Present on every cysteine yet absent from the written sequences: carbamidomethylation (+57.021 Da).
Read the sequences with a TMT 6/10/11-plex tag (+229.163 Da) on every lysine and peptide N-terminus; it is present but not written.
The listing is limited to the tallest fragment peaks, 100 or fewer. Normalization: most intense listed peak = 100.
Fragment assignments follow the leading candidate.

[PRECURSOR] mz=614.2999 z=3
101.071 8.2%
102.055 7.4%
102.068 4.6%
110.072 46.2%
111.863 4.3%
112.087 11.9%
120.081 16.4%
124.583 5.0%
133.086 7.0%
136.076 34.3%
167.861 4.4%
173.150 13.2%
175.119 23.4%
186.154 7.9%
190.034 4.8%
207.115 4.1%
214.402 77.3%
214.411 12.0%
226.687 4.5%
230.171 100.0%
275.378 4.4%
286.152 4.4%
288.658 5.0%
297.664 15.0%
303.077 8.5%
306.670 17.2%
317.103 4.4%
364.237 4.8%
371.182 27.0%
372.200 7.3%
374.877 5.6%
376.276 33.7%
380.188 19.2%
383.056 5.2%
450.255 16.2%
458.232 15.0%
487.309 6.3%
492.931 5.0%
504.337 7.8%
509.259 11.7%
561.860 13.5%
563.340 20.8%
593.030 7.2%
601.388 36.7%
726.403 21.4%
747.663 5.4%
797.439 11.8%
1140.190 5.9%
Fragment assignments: 102.055 immonium E; 110.072 immonium H; 112.087 immonium R-NH3; 136.076 immonium Y; 175.119 y1; 230.171 tag ion; 372.200 y3-CH4SO; 450.255 b2; 509.259 y4-CH4SO; 563.340 b3; 726.403 b4; 797.439 b5
Putative peptide: YGIYAVENEHM[Oxidation]NR
Assignment confidence: 90%
Monoisotopic mass: 1839.8777 Da; Bond coverage: 5 of 12; Neutral mass: 1839.878 Da; Stretches of unproven order: Y1-G2, V6-N12

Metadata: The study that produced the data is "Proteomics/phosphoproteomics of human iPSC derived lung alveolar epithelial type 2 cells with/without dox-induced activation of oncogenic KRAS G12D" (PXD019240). Derived from Homo sapiens. Experimental condition: strain: iPSC line with NKX2-1 GFP and SFTPC tdTomato reporters; material: iPSC-derived alveolar epithelial type 2 cells; genotype: doxycycline-inducible KRAS G12D in AAVS1; extract: whole proteome; tmt mix: doxycycline vs vehicle. The protease here was trypsin. MS instrument: Q Exactive HF-X. Charge deconvolution was applied to those fragments whose charge was readable.